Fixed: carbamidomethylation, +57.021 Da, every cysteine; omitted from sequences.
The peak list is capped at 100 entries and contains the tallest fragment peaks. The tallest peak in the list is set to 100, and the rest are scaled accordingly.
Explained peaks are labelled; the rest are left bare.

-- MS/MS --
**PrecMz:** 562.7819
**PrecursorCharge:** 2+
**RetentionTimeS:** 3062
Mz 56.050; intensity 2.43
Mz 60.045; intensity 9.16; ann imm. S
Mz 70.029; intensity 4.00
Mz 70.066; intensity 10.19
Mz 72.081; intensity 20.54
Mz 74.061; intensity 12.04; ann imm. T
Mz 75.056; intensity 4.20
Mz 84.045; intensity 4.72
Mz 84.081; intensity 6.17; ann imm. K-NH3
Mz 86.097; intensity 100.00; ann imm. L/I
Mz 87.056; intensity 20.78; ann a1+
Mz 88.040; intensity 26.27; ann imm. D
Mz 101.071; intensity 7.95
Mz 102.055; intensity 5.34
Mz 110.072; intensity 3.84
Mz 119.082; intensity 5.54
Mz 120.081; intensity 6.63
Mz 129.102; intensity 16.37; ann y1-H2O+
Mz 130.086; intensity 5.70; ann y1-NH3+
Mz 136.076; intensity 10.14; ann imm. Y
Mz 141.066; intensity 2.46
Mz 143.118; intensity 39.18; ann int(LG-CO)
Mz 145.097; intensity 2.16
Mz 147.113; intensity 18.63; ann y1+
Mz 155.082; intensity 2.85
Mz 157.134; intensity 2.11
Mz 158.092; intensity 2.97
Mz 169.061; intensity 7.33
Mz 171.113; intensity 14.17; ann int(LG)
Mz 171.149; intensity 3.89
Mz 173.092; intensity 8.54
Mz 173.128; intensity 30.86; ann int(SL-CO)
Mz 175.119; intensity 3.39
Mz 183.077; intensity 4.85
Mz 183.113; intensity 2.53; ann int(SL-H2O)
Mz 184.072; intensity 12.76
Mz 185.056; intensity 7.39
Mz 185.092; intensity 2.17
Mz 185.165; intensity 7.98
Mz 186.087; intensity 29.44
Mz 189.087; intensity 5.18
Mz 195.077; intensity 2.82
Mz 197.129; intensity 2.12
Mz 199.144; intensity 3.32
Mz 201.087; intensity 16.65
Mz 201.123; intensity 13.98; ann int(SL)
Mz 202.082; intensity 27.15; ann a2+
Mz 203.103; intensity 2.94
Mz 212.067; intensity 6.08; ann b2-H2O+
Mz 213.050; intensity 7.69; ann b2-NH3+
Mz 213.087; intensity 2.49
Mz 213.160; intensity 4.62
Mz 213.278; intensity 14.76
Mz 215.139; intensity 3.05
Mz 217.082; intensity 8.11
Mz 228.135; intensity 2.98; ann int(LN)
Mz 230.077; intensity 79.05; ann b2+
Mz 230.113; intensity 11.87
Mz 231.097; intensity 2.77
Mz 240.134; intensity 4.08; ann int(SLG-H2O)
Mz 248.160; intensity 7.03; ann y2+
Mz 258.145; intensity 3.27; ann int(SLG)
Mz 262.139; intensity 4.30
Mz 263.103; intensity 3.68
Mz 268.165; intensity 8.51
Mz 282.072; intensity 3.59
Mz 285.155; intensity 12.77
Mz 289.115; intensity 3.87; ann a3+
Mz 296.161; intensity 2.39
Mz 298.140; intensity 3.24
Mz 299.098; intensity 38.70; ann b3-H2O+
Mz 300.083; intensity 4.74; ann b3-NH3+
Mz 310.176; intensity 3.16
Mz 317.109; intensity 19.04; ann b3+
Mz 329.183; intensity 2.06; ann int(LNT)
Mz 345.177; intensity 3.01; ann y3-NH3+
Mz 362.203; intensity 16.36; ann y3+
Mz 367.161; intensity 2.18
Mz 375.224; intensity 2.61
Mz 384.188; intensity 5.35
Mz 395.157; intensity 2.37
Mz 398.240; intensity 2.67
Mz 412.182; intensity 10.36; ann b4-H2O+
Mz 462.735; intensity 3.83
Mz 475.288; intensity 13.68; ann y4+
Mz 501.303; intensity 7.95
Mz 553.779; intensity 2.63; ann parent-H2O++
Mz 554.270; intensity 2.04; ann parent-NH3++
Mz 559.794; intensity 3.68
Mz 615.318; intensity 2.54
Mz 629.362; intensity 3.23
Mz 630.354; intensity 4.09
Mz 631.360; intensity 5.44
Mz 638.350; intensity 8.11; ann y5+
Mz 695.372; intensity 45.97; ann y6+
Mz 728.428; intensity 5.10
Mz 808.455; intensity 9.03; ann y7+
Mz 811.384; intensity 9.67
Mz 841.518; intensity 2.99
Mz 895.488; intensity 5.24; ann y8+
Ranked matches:
* NDSLGYLNTK, 0.99
Chemical formula: C48H77N13O18
Precursor error: -1.5 ppm
Cleavages seen: 8 of 9
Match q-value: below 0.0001
Protein's organism: Cryptococcus neoformans

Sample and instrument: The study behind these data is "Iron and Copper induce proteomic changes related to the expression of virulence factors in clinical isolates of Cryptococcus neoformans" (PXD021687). The sample comes from Cryptococcus neoformans VNI. Sample details: strain: clinical isolate 2807 (VNI); material: cytoplasmic protein extract of yeast cells; medium: minimal medium. The peptides result from digestion with trypsin. Measurements were performed with Q Exactive HF as the instrument.